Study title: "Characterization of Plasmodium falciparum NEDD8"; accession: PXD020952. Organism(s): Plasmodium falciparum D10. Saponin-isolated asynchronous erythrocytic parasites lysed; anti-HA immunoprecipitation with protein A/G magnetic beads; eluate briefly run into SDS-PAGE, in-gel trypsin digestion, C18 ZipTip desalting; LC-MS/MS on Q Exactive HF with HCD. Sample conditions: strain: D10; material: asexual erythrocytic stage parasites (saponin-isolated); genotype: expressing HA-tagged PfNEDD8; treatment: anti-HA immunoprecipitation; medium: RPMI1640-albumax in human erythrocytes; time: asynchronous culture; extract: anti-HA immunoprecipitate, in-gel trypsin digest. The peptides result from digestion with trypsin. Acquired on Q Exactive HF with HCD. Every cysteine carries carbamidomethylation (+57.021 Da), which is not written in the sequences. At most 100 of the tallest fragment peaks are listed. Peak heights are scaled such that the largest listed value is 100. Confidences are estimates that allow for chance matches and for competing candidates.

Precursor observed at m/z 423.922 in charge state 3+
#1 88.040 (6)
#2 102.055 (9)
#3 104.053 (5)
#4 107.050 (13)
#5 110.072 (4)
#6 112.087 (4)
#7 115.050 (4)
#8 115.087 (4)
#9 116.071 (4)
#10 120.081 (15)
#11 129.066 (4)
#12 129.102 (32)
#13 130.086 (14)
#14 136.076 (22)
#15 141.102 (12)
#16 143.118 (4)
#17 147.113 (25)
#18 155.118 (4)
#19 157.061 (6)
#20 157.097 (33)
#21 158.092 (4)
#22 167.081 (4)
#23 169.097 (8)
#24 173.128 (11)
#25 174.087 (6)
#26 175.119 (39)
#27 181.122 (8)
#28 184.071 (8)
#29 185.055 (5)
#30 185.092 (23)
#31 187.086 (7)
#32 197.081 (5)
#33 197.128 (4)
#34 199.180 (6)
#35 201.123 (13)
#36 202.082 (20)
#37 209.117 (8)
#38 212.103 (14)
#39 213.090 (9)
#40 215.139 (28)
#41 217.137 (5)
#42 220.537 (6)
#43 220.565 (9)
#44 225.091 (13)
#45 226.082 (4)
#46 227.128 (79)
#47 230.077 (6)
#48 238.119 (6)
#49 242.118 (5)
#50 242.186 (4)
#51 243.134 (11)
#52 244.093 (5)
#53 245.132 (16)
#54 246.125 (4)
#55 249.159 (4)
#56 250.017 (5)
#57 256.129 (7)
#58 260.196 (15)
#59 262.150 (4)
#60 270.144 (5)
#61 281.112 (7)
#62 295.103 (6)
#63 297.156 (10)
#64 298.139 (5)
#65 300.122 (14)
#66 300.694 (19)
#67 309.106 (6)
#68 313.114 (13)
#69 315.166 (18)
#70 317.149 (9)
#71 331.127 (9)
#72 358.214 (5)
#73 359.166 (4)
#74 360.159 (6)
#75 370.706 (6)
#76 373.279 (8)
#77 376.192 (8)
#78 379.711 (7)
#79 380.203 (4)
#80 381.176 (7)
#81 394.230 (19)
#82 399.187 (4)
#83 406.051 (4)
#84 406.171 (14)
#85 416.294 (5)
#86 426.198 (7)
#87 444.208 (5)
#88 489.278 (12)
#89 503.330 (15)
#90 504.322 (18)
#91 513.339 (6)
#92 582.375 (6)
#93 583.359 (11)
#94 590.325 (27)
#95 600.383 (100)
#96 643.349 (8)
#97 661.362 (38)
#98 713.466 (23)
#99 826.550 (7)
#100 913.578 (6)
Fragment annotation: 175.119 [y1], 416.294 [y3], 503.330 [y4], 600.383 [y5], 300.694 [y5²⁺], 713.466 [y6], 826.550 [y7], 913.578 [y8], 243.134 [b2], 444.208 [b4], 158.092 [y1-NH3], 582.375 [y5-H2O], 583.359 [y5-NH3], 426.198 [b4-H2O], 215.139 [a2], 297.156 [internal NSL-H2O], 313.114 [internal ENS-H2O], 315.166 [internal NSL], 331.127 [internal ENS], 102.055 [immonium E], 112.087 [immonium R-NH3]
Leading candidate: IENSLLPSLKR (very strong, 99%)
Calculated mass: 1268.7452 Da | Explained intensity: 30% | Bond coverage: 8 of 10 | Source protein: 60S ribosomal protein L38 (PF3D7_1130100, Q8II62) | Position in protein: 63-73 | Protein's organism: Plasmodium falciparum | Precursor neutral mass: 1268.744 Da